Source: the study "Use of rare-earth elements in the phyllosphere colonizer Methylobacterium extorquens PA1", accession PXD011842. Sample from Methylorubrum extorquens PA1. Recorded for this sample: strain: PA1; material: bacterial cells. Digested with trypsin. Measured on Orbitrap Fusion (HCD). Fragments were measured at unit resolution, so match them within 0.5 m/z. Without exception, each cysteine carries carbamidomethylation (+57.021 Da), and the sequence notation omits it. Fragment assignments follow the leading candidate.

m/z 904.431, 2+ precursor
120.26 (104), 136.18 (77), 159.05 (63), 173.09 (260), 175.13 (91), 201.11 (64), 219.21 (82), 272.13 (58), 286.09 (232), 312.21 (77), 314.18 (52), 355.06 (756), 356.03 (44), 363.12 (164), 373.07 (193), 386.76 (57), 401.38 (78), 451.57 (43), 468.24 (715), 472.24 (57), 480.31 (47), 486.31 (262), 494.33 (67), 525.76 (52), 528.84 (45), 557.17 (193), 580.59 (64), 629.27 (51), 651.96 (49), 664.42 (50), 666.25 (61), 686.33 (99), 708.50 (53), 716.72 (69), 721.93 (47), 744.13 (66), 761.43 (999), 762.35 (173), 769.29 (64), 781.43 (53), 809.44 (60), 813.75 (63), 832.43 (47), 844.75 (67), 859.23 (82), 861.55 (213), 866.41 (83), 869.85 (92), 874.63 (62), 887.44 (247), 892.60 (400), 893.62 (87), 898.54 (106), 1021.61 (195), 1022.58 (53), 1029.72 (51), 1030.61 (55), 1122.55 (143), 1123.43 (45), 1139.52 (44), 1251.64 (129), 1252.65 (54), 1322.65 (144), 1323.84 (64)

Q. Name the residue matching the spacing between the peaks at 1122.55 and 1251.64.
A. Gap 129.09: glutamate (E), residue mass 129.04.

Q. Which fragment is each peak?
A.
* 173.09 = b1
* 175.13 = y1
* 286.09 = b2
* 355.06 = b3-H2O
* 356.03 = b3-H2O M+1
* 363.12 = y3
* 373.07 = b3
* 468.24 = b4-H2O
* 486.31 = b4
* 494.33 = y4
* 557.17 = b5
* 664.42 = y6
* 686.33 = b6
* 761.43 = y7
* 762.35 = y7 M+1
* 769.29 = b7-H2O
* 809.44 = y15-H2O 2+
* 892.60 = y8
* 893.62 = y8 M+1
* 898.54 = b8-H2O
* 1021.61 = y9
* 1022.58 = y9 M+1
* 1122.55 = y10
* 1123.43 = y10 M+1
* 1251.64 = y11
* 1252.65 = y11 M+1
* 1322.65 = y12
* 1323.84 = y12 M+1

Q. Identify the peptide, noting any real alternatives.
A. {"[+43.0058]-EISIAETEMPGLMSTR": "fairly high"}

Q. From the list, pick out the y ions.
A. y1, y3, y4, y6, y7, y8, y9, y10, y11 and y12.